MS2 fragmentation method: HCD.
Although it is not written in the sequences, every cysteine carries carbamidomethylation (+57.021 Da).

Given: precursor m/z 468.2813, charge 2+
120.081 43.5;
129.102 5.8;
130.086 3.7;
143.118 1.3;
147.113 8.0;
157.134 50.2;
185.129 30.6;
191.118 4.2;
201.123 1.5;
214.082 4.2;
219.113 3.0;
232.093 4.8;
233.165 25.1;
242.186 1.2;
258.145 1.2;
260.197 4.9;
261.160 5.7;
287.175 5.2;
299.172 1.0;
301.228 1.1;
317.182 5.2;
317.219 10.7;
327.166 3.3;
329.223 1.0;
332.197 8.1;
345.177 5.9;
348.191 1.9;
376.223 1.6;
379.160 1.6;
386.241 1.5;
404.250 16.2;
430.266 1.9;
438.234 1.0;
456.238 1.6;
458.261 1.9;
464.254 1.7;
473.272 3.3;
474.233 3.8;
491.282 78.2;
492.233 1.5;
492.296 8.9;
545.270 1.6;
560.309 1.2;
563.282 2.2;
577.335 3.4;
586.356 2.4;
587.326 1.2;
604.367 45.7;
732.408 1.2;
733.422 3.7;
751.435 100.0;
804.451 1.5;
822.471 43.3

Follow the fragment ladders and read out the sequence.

The precursor has m/z 468.2813 and charge 2+, which gives a neutral mass of 934.548 Da.

Series: y; read from: C-terminus; start: water plus a proton (19.018):
y1 147.113: +128.095 = K
y2 260.197: +113.084 = L/I
y3 317.219: +57.022 = G
y4 404.250: +87.031 = S
y5 491.282: +87.032 = S
y6 604.367: +113.085 = L/I
y7 751.435: +147.068 = F
y8 822.471: +71.036 = A
Subtracting the last y ion from MH+: 113.08 = L/I

The b series goes from the N-terminus, and its starting value is a proton (1.007):
b2 185.129: +184.122 = a gap, perhaps A + L/I
b3 332.197: +147.068 = F

Matched to LAFISSGLK, 934.549 Da calc. Telling L from I takes more than these masses.

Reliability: confident
Fragment assignments: imm F at 120.081, y1-H2O at 129.102, y1-NH3 at 130.086, y1 at 147.113, a2 at 157.134, b2 at 185.129, internal-AF-CO at 191.118, internal-IS at 201.123, internal-SSG-H2O at 214.082, internal-AF at 219.113, internal-SSG at 232.093, internal-FI-CO at 233.165, y2-H2O at 242.186, internal-SGL at 258.145, y2 at 260.197, internal-FI at 261.160, y3 at 317.219, b3 at 332.197, internal-ISSG at 345.177, internal-FIS at 348.191, y7^2 at 376.223, y4-H2O at 386.241, y4 at 404.250, y5-H2O at 473.272, y5 at 491.282, y6-H2O at 586.356, y6 at 604.367, y7-H2O at 733.422, y7 at 751.435, y8 at 822.471